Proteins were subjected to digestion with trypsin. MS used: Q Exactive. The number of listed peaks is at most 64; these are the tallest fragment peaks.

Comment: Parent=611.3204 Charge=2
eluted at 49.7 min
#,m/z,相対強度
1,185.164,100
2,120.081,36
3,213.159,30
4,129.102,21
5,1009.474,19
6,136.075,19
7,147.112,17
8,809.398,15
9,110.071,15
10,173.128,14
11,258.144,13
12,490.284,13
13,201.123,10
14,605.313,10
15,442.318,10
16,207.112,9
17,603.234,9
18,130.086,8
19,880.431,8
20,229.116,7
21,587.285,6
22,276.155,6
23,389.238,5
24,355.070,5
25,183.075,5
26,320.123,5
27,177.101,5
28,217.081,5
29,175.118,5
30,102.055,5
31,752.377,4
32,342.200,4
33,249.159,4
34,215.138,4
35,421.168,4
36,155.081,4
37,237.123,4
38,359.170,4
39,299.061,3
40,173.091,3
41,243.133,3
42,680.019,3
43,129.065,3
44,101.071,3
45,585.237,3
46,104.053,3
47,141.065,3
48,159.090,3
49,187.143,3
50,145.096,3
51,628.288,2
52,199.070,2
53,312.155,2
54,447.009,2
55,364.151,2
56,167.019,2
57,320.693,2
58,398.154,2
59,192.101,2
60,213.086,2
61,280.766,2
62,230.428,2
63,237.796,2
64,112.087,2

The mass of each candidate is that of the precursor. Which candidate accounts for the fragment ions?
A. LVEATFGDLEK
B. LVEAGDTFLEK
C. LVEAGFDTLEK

Answer C: LVEAGFDTLEK. Totals of matched b and y ions: 8 for A, 9 for B and 11 for C.

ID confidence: confident
Matched peaks:
internal-AG-CO	101.071
E immonium	102.055
F immonium	120.081
internal-AG	129.065
y1-H2O	129.102
y1-NH3	130.086
y1	147.112
a2	185.164
internal-TL-CO	187.143
internal-DT-H2O	199.070
internal-VE-CO	201.123
b2	213.159
internal-TL	215.138
internal-DT	217.081
internal-VE	229.116
internal-LE	243.133
y2-H2O	258.144
y2	276.155
internal-GFD	320.123
b3	342.200
internal-FDT	364.151
y3	389.238
internal-GFDT	421.168
y4	490.284
y5	605.313
y6	752.377
y7	809.398
y8	880.431
y9	1009.474